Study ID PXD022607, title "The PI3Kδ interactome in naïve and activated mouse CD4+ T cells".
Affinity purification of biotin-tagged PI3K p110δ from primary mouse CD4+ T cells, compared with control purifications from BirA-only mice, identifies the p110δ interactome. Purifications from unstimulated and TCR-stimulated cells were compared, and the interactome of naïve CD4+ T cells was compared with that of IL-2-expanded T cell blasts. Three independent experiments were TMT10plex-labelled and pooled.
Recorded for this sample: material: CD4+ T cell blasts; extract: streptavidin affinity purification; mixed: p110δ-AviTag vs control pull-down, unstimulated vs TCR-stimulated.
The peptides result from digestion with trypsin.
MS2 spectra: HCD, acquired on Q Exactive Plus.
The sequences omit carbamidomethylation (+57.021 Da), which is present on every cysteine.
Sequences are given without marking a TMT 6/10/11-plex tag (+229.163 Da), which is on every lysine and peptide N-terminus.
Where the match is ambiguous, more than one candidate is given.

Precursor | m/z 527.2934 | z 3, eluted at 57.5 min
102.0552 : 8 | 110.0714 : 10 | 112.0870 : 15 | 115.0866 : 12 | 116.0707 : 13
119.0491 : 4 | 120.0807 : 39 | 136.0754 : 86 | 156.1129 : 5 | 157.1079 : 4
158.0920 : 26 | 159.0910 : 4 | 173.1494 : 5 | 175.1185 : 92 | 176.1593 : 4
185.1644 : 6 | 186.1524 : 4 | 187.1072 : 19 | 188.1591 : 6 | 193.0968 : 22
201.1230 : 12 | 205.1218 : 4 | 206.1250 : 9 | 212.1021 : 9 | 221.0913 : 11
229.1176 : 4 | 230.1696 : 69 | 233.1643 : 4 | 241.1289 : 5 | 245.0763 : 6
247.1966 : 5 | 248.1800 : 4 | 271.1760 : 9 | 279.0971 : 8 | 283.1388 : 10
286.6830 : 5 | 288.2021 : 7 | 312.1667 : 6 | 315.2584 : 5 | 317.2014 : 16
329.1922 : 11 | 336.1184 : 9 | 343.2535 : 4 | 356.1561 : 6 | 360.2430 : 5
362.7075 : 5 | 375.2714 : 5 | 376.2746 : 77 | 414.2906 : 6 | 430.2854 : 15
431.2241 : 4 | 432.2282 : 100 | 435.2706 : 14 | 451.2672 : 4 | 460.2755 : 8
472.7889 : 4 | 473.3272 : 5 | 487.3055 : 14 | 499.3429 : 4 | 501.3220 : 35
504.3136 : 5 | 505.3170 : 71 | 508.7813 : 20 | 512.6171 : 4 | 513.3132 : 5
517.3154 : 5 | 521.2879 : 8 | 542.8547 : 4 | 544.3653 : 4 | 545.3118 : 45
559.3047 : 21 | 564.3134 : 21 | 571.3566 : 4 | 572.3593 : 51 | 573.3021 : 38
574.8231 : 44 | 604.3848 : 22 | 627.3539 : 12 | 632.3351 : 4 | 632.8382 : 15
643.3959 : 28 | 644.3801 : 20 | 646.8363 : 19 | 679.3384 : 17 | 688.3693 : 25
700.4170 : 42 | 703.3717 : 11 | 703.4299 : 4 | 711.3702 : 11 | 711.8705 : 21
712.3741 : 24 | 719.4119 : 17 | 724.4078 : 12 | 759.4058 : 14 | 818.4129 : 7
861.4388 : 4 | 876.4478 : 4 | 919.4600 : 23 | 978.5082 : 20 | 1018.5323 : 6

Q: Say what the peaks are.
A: 432.2282 (b2), 175.1185 (y1), 230.1696 (intact tag), 545.3118 (b3), 574.8231 (y9²⁺), 120.0807 (Imm-F), 573.3021 (b8²⁺), 158.0920 (y1-NH3), 919.4600 (y7-NH3), 564.3134 (y4), 508.7813 (b7²⁺), 644.3801 (b4), 646.8363 (b9²⁺), 679.3384 (y5), 317.2014 (b1), 112.0870 (Imm-R-NH3), 435.2706 (y3), 703.3717 (b10²⁺), 271.1760 (y2-NH3), 102.0552 (Imm-E), 521.2879 (p-H2O³⁺), 818.4129 (y6-NH3), 288.2021 (y2), 1018.5323 (y8-NH3), 517.3154 (a3), 451.2672 (b6²⁺), 157.1079 (y1-H2O), 632.3351 (y10²⁺)

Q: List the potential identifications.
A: SDIVTRDEFLR 99%

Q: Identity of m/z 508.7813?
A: The ion observed at m/z 508.7813 is b7²⁺. It represents the first 7 residues (SDIVTRD), charge 2+.